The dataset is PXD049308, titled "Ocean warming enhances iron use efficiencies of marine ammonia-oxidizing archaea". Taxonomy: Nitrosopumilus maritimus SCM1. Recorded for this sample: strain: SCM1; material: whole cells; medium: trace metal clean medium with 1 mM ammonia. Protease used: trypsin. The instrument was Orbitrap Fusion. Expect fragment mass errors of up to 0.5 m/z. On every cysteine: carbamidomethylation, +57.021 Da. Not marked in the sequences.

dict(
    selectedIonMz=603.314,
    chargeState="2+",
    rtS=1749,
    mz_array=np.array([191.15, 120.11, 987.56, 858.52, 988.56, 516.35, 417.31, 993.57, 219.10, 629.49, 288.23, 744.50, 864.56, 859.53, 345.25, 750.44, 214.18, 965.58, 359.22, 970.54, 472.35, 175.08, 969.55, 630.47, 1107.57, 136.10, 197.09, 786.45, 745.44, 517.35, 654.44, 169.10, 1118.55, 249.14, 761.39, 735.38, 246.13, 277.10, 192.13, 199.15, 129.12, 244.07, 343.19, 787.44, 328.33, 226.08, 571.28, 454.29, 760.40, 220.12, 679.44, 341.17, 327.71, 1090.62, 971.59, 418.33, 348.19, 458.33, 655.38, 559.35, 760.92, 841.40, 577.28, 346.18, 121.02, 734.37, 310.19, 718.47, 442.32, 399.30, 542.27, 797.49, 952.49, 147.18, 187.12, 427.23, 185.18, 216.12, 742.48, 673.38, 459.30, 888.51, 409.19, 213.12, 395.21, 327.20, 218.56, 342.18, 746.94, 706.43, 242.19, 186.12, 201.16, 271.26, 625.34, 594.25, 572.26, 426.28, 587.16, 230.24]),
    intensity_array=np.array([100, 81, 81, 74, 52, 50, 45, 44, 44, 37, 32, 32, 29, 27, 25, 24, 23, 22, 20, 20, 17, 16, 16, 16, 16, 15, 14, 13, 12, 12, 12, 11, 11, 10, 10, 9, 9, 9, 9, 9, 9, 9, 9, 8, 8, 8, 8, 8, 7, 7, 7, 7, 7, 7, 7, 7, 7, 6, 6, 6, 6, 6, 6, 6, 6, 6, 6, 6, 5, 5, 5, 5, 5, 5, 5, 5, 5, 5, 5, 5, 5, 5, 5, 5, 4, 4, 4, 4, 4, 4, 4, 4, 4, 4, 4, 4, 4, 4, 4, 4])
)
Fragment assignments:
191.15	a2
120.11	Imm-F
987.56	y8
858.52	y7
988.56	y8 isotope
516.35	y4
417.31	y3
219.10	b2
629.49	y5
288.23	y2
744.50	y6
859.53	y7 isotope
970.54	y8-NH3
175.08	y1
969.55	y8-H2O
630.47	y5 isotope
745.44	y6 isotope
517.35	y4 isotope
761.39	a7
971.59	y8-NH3 isotope
418.33	y3 isotope
348.19	b3
577.28	b5
399.30	y3-H2O
673.38	b6-NH3
201.16	b2-H2O
271.26	y2-NH3
Ranking:
* AFENDLVELR [0.99]
Modified residues: none | Elemental formula: C53H84N14O18 | Calculated monoisotopic mass: 1204.6088 Da | Bonds covered: 8 of 9 | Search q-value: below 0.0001 | Protein match: Uncharacterized protein (Nmar_0665, A9A3D2) | Residues: 324-333 | Measured neutral mass: 1204.613 Da | Residues whose order the peaks leave open: A1-F2